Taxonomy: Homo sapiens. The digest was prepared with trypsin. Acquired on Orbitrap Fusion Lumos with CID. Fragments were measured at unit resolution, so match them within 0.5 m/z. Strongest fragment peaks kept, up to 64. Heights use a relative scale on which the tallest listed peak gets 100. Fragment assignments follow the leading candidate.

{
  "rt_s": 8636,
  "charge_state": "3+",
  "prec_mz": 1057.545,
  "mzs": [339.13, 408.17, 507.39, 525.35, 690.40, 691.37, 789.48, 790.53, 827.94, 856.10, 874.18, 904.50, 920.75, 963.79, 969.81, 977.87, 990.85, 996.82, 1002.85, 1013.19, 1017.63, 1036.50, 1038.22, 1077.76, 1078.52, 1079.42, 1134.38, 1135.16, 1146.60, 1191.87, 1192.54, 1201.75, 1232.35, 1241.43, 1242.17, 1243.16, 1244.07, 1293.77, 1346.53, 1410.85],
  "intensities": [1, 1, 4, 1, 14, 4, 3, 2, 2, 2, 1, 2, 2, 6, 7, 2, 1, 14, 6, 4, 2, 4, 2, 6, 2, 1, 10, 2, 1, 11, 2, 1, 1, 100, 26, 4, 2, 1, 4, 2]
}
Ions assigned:
  690.40 y6
  691.37 y6 iso1
  789.48 y7
  790.53 y7 iso1
  920.75 b11^2+
  977.87 b12^2+
  1013.19 b13^2+
  1077.76 b14^2+
  1134.38 b15^2+
  1191.87 b16^2+
  1241.43 b17^2+
  1346.53 b19^2+
Call: [TMT6plex]-AQLYIDC[Carbamidomethyl]EK[TMT6plex]MENAELDVPIQSVF [probable, 90%]
Calculated mass: 3169.6081 Da
Explained intensity: 61%
Cleavages seen: 8 of 22
Protein: Thrombospondin-1 (THBS1, P07996)
Residues: 165-187
Protein's organism: Homo sapiens
Neutral mass: 3169.613 Da